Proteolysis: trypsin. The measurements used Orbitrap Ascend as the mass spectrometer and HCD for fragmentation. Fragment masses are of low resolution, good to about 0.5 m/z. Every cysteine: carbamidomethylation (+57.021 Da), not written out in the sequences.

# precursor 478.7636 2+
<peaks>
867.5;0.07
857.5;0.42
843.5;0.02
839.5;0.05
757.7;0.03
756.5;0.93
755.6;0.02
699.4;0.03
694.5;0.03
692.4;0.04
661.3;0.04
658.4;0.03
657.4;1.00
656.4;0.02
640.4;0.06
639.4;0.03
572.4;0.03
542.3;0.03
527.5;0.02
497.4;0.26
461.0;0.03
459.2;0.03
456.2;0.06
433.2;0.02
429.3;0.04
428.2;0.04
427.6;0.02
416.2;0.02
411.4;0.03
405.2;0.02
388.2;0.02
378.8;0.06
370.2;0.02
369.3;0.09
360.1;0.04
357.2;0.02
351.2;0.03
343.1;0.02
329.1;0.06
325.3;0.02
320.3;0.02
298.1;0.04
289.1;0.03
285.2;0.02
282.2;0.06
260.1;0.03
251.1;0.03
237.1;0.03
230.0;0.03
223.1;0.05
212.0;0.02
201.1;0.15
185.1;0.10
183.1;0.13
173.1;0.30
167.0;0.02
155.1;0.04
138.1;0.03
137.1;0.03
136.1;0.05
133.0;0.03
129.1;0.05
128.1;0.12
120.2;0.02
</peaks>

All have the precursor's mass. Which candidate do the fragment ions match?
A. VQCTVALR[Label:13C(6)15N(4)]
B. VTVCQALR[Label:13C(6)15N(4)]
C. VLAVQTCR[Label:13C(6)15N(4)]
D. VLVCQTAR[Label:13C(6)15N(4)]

Final answer: B, VTVCQALR[Label:13C(6)15N(4)]. Ion types: b and y; matched: 7 for A, 11 for B, 3 for C and 4 for D.

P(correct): 99%
Labelled peaks: 173.1 = a2, 183.1 = b2-H2O, 185.1 = y1, 201.1 = b2, 282.2 = b3-H2O, 351.2 = y3-H2O, 369.3 = y3, 370.2 = y3 M+1, 497.4 = y4, 639.4 = y5-H2O, 640.4 = y5-NH3, 657.4 = y5, 658.4 = y5 M+1, 756.5 = y6, 839.5 = y7-H2O, 857.5 = y7